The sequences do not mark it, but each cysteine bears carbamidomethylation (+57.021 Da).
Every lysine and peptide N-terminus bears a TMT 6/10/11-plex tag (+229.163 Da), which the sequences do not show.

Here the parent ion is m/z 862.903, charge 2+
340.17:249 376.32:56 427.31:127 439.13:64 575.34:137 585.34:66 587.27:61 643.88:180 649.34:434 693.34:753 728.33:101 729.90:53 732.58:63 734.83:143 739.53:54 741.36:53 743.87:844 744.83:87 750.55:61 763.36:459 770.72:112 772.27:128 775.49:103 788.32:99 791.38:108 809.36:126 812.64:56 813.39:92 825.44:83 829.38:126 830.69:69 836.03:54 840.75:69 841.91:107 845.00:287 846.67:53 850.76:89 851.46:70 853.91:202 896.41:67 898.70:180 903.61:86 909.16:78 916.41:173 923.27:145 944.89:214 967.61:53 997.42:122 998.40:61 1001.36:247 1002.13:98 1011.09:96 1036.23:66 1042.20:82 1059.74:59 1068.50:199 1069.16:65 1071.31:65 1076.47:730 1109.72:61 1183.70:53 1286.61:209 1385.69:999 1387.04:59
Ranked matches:
- YDGYTSCPLVTGY (almost certain)
Modifications: only the fixed ones
Monoisotopic mass: 1723.7966 Da
Bonds covered: 6 of 12
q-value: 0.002
Source protein: Sulfide:quinone oxidoreductase, mitochondrial (Sqor, A0A9K3Y7D1)
Residues: 373-385
Protein's organism: Rattus norvegicus
Observed mass: 1723.791 Da
Peptide ends: one end was not made by the enzyme
Order not fixed by the main ion series: Y1-Y4, P8-L9, T11-Y13
Annotated peaks:
y3: 340.17
y4: 439.13
y6: 649.34
b4: 728.33
y7-18: 791.38
y7: 809.36
b5: 829.38
parent-18^2+: 853.91
y8: 896.41
b6: 916.41
y9: 997.42
y9 M+1: 998.40
b7: 1076.47
b9: 1286.61
b10: 1385.69

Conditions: Species: Rattus norvegicus. Sample details: strain: Han Wistar (RjHan:WI); time: 12 weeks on diet; diet: CDAA and CSAA animals mixed in one TMT plex. Cleavage enzyme: trypsin. Which instrument and fragmentation? Orbitrap Fusion Lumos and CID. Fragment masses are of low resolution, good to about 0.5 m/z.